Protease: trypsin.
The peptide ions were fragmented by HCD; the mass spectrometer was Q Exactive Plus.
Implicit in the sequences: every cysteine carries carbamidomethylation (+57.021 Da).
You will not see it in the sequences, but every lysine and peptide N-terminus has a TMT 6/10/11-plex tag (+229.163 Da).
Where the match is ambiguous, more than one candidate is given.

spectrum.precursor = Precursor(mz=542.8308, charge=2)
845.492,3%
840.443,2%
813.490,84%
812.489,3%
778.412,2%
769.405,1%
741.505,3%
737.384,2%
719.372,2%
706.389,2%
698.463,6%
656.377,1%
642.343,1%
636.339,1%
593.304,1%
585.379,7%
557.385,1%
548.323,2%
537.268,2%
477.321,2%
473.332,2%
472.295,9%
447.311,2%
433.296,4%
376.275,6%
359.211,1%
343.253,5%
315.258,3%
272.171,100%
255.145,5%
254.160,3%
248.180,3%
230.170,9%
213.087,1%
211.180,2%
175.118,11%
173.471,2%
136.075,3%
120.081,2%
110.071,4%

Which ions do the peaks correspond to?
175.118 (y1), 272.171 (y2), 343.253 (b1), 472.295 (b2), 585.379 (b3), 698.463 (b4), 813.490 (b5), 254.160 (y2-H2O), 255.145 (y2-NH3), 315.258 (a1), 557.385 (a3), 213.087 (int DP), 230.170 (whole tag)

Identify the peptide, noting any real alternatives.
IELLDPR
P(correct): 0.95

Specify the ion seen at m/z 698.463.
What appears at m/z 698.463 is b4, namely the first 4 residues (IELL), charge 1+.

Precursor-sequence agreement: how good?
The expected m/z is 542.8318, making the error -1.9 ppm.

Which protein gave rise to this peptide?
Putative pre-mRNA splicing factor (CTHT_0011550, G0S0X2, Chaetomium thermophilum), residues 437 to 443.